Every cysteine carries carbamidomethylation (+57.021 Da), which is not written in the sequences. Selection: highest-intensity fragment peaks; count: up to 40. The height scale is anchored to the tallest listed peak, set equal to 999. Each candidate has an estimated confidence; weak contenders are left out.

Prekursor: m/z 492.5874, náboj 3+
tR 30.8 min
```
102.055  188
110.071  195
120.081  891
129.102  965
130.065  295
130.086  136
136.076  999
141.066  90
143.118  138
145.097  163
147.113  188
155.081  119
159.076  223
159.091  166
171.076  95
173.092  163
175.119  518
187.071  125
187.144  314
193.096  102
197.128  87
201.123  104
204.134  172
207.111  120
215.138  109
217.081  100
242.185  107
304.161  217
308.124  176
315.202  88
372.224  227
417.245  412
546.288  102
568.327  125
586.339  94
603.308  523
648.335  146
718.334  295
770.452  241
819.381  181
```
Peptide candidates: {"KIGWTATDGEIER": "firm, 99%"}
Mods: none; Bonds covered: 9 of 12; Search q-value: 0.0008; Source protein: GUN4-like domain-containing protein (PTTT1_LOCUS35405, A0A8J9TSA2); Residues: 55-67; Species: Phaeodactylum tricornutum
Marked peaks:
```
102.055  188 "Imm-E"
110.071  195 "unknown"
120.081  891 "unknown"
129.102  965 "unknown"
130.065  295 "unknown"
130.086  136 "unknown"
136.076  999 "unknown"
141.066  90 "unknown"
143.118  138 "unknown"
145.097  163 "unknown"
147.113  188 "unknown"
155.081  119 "unknown"
159.076  223 "unknown"
159.091  166 "Imm-W"
171.076  95 "unknown"
173.092  163 "unknown"
175.119  518 "y1"
187.071  125 "unknown"
187.144  314 "unknown"
193.096  102 "unknown"
197.128  87 "unknown"
201.123  104 "unknown"
204.134  172 "unknown"
207.111  120 "unknown"
215.138  109 "unknown"
217.081  100 "unknown"
242.185  107 "b2"
304.161  217 "y2"
308.124  176 "unknown"
315.202  88 "unknown"
372.224  227 "unknown"
417.245  412 "y3"
546.288  102 "y4"
568.327  125 "b5-H2O"
586.339  94 "b5"
603.308  523 "y5"
648.335  146 "unknown"
718.334  295 "y6"
770.452  241 "unknown"
819.381  181 "y7"
```

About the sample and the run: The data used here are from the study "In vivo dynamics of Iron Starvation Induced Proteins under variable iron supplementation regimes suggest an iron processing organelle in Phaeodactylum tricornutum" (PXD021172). Source species: Phaeodactylum tricornutum. Recorded for this sample: material: cells. The proteins underwent trypsin digestion. Spectra were acquired on Q Exactive Plus.